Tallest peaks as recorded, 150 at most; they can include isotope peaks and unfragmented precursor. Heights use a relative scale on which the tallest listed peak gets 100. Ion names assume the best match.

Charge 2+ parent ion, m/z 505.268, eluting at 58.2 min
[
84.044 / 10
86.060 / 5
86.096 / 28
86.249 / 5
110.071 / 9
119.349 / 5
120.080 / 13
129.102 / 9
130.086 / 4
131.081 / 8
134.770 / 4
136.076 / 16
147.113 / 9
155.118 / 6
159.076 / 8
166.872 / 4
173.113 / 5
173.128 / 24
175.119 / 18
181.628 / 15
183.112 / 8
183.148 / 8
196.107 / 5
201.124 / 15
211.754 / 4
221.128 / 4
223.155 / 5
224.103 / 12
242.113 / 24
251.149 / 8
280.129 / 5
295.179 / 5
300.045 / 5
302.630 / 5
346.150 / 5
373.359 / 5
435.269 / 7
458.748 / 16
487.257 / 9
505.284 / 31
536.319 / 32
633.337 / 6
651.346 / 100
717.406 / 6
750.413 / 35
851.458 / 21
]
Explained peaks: [(175.119, "y1"), (435.269, "y3"), (536.319, "y4"), (651.346, "y5"), (750.413, "y6"), (851.458, "y7"), (159.076, "b2"), (633.337, "y5-H2O"), (242.113, "b3-H2O"), (131.081, "a2"), (173.128, "internal TV-CO"), (183.112, "internal TV-H2O"), (201.124, "internal TV"), (86.096, "immonium L/I"), (120.080, "immonium F")]
Assignment: GTTVDTFLR (prob. 99%)
Molecular formula: C44H72N12O15; Monoisotopic mass: 1008.5240 Da; Bonds covered: 6 of 8; Measured neutral mass: 1008.521 Da; Order taken from the database: G1-T2, F7-L8

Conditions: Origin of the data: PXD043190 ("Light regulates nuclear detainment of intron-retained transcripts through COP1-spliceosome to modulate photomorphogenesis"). Species sampled: Arabidopsis thaliana. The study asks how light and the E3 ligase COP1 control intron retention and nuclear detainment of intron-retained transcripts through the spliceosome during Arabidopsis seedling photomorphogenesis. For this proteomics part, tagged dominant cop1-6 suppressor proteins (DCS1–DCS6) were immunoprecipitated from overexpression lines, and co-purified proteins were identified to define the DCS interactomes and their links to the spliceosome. The sample: genotype: DCS2 overexpression (YFP tag); treatment: immunoprecipitation bait DCS2 (YFP tag). The digest was prepared with trypsin. MS2 spectra: HCD, acquired on Orbitrap Fusion.